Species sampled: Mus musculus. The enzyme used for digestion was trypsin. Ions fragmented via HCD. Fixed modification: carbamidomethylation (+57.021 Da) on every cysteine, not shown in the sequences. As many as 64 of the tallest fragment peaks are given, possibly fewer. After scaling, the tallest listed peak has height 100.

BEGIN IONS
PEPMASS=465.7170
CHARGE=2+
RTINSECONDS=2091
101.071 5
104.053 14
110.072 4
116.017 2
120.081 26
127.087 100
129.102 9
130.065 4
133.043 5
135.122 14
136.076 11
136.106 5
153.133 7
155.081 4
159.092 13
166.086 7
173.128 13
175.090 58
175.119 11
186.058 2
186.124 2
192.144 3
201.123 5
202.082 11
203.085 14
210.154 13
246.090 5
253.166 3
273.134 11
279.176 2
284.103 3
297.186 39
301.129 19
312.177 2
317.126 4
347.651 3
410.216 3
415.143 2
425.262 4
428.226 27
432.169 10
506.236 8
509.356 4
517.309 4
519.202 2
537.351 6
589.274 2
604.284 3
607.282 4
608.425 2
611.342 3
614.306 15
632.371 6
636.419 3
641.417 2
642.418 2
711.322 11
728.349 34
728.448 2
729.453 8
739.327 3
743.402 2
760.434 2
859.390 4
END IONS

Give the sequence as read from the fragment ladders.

Converting the precursor at m/z 465.7170 (2+) to neutral mass gives 929.419 Da.

y series, read from the C-terminus, beginning at water plus a proton (19.018):
y1 153.133: +134.115 = K(+6.02)
y2 210.154: +57.021 = G
y3 297.186: +87.032 = S
y4 428.226: +131.040 = M
y5 614.306: +186.080 = W
y6 728.349: +114.043 = N
y7 859.390: +131.041 = M
Beyond the last y ion, up to the whole peptide (MH+): 71.04 = A

We read the b series from the N-terminus, starting from a proton (1.007):
b2 203.085: +202.078 = a mass that would fit A + M, or D + S, or T + T
b3 317.126: +114.041 = N

With a calculated mass of 929.419 Da, AMNWMSGK(+6) is the matched peptide.

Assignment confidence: 99%
Peak labels:
- 104.05: imm(M)
- 135.12: y1-18
- 136.11: y1-17
- 153.13: y1
- 159.09: imm(W)
- 175.09: a2
- 192.14: y2-18
- 203.09: b2
- 210.15: y2
- 246.09: int. MN
- 273.13: int. NW-28
- 279.18: y3-18
- 297.19: y3
- 301.13: int. NW
- 317.13: b3
- 410.22: y4-18
- 428.23: y4
- 432.17: int. MNW
- 519.20: int. NWMS
- 614.31: y5
- 711.32: y6-17
- 728.35: y6
- 859.39: y7